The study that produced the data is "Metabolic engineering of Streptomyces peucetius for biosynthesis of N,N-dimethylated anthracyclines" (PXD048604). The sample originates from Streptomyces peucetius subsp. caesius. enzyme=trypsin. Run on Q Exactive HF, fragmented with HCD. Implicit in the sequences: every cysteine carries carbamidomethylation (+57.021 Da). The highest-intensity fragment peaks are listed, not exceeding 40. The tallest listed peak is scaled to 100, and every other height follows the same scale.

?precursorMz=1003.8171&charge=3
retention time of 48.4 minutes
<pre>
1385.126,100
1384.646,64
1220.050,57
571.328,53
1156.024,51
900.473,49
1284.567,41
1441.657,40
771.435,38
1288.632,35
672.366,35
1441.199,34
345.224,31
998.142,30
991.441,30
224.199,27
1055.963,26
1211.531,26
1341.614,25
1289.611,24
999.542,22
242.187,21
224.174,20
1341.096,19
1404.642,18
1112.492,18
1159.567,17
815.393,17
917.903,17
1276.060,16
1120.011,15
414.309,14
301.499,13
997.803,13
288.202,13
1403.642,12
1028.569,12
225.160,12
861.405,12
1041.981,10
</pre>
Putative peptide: KLSLEQSLEFCRDDECVEVTPEAVR 0.99
Backbone bonds with an ion: 18 of 24; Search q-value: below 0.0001
Peak identities: y3 +AVR 345.22, y5 +PE 571.33, y6 +T 672.37, y7 +V 771.44, y8 +E 900.47, y9 +V 999.54, y10 +C 1159.57, y11 +E 1288.63, y12 +D 1403.64, y15(2+) +CRD 917.90, y16(2+) +F 991.44, y17(2+) +E 1055.96, y18(2+) +L 1112.49, y19(2+) +S 1156.02, y21(2+) +EQ 1284.57, y22(2+) +L 1341.10, y23(2+) +S 1384.65, y24(2+) +L 1441.20, b2 +KL 242.19, b9 1028.57, b14(2+) 861.41, b18(2+) 1120.01, b20(2+) +VT 1220.05, y21-NH3(2+) 1276.06, b2-H2O 224.17, b2-NH3 225.16, b20-NH3(2+) 1211.53, precursor-H2O(3+) 997.80, precursor-NH3(3+) 998.14, y12+i 1404.64